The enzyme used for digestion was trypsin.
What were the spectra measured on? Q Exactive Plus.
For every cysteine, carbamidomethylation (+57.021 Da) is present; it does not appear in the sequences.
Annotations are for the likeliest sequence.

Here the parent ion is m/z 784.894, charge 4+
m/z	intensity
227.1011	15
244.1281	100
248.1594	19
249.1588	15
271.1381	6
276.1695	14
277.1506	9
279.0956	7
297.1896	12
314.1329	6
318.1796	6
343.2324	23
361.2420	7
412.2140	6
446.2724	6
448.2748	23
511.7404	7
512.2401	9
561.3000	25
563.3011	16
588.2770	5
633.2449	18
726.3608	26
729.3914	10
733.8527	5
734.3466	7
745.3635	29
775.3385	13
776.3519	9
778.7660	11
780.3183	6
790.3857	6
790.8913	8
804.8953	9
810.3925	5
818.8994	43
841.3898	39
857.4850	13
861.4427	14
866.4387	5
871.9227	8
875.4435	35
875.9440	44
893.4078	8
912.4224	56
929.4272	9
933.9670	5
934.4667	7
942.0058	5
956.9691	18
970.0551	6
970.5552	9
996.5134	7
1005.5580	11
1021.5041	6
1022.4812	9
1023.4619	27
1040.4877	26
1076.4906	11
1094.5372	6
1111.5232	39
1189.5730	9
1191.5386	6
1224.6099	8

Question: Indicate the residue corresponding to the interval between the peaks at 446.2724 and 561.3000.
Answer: That is a gap of 115.0276, so it matches aspartate (D) (residue mass 115.0269).

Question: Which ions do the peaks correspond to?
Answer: 248.1594 is y2 +TK; 361.2420 is y3 +L; 448.2748 is y4 +S; 563.3011 is y5 +D; 726.3608 is y6 +Y; 841.3898 is y7 +D; 912.4224 is y8 +A; 1040.4877 is y9 +Q; 1111.5232 is y10 +A; 1224.6099 is y11 +L; 318.1796 is b3 +VAF; 446.2724 is b4 +K; 561.3000 is b5 +D; 729.3914 is b7 +PA; 857.4850 is b8 +K; 745.3635 is b14^2; 818.8994 is b15^2 +F; 875.4435 is b16^2 +L; 956.9691 is b17^2 +Y; 343.2324 is y3-H2O; 1022.4812 is y9-H2O; 1023.4619 is y9-NH3; 511.7404 is y9-H2O^2; 512.2401 is y9-NH3^2; 810.3925 is b15-NH3^2; 866.4387 is b16-H2O^2; 227.1011 is internal PE; 244.1281 is internal KD; 271.1381 is internal AQA; 276.1695 is internal FK; 279.0956 is internal DY; 297.1896 is internal PAK; 314.1329 is internal PES; 412.2140 is internal KDPA; 633.2449 is internal PESGFD; 875.9440 is b16^2 13C

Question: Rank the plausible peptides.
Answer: VAFKDPAKPESGFDFLYLAQADYDSLTK (confident, 99%)

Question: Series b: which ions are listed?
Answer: b3, b4, b5, b7, b8, b14, b15, b16 and b17.

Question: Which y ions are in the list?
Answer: y2, y3, y4, y5, y6, y7, y8, y9, y10 and y11.

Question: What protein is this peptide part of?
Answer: Biotin carboxylase (ACC2, B7GEB5), residues 1666 to 1693.